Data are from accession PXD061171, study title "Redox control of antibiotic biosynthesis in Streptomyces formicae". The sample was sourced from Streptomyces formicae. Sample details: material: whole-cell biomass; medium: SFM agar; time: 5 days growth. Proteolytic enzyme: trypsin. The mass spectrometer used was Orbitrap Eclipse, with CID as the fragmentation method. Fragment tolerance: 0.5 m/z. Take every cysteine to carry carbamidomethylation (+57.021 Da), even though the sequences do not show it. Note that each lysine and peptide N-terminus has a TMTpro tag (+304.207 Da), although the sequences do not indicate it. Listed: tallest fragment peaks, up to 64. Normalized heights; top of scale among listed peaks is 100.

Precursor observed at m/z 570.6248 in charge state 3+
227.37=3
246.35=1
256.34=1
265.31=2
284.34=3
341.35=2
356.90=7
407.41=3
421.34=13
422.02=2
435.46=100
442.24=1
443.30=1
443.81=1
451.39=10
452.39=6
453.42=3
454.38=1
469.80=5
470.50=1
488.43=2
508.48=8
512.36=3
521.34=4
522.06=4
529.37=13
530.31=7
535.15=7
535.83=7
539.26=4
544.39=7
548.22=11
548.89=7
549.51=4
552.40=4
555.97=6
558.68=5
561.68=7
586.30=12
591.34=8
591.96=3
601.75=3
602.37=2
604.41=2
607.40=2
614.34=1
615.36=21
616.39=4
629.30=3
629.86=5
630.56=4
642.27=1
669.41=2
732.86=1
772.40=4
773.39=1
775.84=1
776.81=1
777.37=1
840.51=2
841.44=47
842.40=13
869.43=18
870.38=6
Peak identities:
* 529.37 = y5
* 586.30 = y6 +G
* 772.40 = y7 +W
* 869.43 = y8 +P
* 435.46 = y8^2
* 548.22 = y10^2 +PE
* 629.86 = y11^2 +Y
* 615.36 = b2 +FY
* 841.44 = b4 +PE
* 421.34 = b4^2
* 591.34 = b7^2 +PWG
* 616.39 = b2 13C
* 773.39 = y7 13C
* 842.40 = b4 13C
* 870.38 = y8 13C
Suggested sequence: FYPEPWGPGEAR [0.99]
Mods: only the fixed ones
Theoretical neutral mass: 1708.8534 Da
Precursor mass error: -0.5 ppm
Explained intensity: 62%
Neutral mass: 1708.853 Da